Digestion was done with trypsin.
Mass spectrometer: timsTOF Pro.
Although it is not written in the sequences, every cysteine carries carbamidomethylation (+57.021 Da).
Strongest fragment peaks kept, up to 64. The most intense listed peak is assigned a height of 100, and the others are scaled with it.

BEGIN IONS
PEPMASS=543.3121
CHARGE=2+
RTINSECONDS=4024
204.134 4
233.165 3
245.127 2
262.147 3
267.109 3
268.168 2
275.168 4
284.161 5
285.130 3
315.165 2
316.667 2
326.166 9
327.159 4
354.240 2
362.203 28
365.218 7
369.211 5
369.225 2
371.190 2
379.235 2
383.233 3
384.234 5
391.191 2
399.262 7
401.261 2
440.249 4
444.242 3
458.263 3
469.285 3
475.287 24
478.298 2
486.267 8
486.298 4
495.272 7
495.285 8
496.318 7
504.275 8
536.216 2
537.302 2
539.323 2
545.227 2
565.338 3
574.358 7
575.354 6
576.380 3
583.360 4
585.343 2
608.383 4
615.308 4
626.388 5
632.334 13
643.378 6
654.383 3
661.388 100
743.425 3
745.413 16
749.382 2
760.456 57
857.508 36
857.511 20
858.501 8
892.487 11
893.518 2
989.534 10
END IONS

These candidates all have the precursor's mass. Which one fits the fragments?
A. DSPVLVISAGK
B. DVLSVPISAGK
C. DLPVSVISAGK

C; DLPVSVISAGK.

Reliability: 0.99
Ion assignments:
mz,ion
204.134,y2
275.168,y3
284.161,PVS internal
362.203,y4
399.262,VSVI internal
458.263,y5-NH3
475.287,y5
574.358,y6
643.378,y7-H2O
661.388,y7
743.425,y8-NH3
760.456,y8
857.508,y9